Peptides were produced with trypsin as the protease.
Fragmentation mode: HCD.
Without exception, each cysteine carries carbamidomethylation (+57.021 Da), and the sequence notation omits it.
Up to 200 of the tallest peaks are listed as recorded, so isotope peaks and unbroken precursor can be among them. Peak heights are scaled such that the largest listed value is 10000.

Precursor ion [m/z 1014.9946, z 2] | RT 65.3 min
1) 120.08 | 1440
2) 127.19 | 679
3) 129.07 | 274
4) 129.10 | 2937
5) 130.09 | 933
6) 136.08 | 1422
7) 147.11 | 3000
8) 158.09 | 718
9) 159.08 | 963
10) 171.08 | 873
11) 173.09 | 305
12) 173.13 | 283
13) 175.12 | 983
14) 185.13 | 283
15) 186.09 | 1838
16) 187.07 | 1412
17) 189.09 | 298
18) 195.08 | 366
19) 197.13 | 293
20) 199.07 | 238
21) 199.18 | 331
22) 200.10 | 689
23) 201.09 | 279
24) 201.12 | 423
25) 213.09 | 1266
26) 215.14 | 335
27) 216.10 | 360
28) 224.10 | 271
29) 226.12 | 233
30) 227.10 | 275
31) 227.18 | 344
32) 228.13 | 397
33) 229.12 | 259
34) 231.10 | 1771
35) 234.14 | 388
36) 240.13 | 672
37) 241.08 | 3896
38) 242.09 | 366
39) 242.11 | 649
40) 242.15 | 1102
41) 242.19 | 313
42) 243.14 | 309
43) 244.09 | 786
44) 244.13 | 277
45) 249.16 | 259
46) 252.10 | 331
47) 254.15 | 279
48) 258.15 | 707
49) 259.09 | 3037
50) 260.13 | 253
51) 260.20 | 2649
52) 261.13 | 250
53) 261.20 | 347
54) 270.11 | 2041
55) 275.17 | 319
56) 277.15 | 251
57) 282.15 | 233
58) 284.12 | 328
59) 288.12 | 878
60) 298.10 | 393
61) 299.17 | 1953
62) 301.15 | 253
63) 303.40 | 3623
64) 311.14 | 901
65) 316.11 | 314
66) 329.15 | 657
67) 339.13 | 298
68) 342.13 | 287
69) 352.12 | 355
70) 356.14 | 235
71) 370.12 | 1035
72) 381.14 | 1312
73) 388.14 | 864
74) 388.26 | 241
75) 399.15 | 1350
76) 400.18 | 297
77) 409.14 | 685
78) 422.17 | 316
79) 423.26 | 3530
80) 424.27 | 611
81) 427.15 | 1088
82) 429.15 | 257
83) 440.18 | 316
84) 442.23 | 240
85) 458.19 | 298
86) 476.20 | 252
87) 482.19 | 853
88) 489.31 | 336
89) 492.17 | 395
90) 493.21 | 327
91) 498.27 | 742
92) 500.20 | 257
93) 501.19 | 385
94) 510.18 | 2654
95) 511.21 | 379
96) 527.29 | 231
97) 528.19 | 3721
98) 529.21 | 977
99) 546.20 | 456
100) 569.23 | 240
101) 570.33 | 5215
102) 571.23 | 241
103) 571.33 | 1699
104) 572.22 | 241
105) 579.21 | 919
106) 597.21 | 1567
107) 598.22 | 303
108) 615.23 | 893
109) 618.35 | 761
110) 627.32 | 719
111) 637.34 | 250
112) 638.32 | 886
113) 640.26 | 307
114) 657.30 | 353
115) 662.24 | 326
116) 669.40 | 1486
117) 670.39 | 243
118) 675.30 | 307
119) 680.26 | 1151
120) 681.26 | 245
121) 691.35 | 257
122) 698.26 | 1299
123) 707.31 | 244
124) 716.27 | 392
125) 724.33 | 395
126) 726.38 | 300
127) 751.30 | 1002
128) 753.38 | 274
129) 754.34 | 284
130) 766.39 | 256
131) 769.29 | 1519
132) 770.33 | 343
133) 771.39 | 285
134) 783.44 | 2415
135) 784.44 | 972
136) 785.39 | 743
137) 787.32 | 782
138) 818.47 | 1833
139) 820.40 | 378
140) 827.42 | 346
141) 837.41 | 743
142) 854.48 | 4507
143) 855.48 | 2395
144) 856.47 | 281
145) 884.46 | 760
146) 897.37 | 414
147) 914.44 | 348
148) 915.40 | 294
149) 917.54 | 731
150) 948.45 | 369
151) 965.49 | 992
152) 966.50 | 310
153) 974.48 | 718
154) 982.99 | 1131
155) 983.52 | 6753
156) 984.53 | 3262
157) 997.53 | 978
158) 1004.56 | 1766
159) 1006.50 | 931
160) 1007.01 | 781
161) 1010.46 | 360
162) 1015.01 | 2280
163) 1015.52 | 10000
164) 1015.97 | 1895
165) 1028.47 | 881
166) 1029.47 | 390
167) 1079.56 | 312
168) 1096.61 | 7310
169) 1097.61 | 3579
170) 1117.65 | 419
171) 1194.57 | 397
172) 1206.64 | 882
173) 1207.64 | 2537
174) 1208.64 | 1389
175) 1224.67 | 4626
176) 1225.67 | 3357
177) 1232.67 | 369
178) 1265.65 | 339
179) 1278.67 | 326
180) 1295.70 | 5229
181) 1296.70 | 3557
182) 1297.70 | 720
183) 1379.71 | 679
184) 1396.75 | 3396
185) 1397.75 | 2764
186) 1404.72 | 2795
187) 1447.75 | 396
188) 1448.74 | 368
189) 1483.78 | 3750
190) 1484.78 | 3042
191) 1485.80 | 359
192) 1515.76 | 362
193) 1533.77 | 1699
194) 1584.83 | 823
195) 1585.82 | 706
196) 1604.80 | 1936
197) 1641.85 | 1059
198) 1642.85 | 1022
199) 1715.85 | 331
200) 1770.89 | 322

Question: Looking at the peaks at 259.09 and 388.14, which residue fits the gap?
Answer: With a residue mass of 129.04, glutamate (E) matches the gap of 129.05.

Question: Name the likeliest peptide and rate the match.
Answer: EEEGTSTAQLEANVFYLK [0.99]

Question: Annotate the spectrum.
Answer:
1096.61: y9
983.52: y8
1295.70: y11
570.33: y4
1224.67: y10
854.48: y7
241.08: b2-H2O
1483.78: y13
528.19: b5-H2O
1097.61: y9 isotope
1296.70: y11 isotope
423.26: y3
1396.75: y12
1225.67: y10 isotope
984.53: y8 isotope
1484.78: y13 isotope
259.09: b2
147.11: y1
129.10: y1-H2O
1397.75: y12 isotope
260.20: y2
1207.64: y10-NH3
783.44: y6
855.48: y7 isotope
270.11: int. EGT-H2O
186.09: int. AN
231.10: a2
571.33: y4 isotope
669.40: y5
120.08: imm. F
136.08: imm. Y
187.07: int. EG
1208.64: y10-NH3 isotope
242.15: int. QL
427.15: b4-H2O
1641.85: y15
370.12: b3-H2O
1642.85: y15 isotope
784.44: y6 isotope
159.08: int. GT
130.09: y1-NH3
311.14: int. FY
615.23: b6-H2O
1206.64: y10-H2O
288.12: int. EGT
171.08: int. TS-H2O
388.14: b3
1584.83: y14
1297.70: y11 2nd isotope
158.09: int. AN-CO
1585.82: y14 isotope
200.10: int. AQ
1379.71: y12-NH3
242.11: int. STA-H2O
298.10: int. EEG-H2O
716.27: b7-H2O
242.09: b2-H2O isotope
261.20: y2 isotope
215.14: int. LE-CO
1278.67: y11-NH3
1770.89: y16
316.11: int. EEG
242.19: y2-H2O
243.14: int. LE
173.09: int. TA
189.09: int. TS
201.09: int. EA
249.16: int. YL-CO
301.15: int. TAQ
260.13: int. STA
277.15: int. YL
442.23: int. AQLE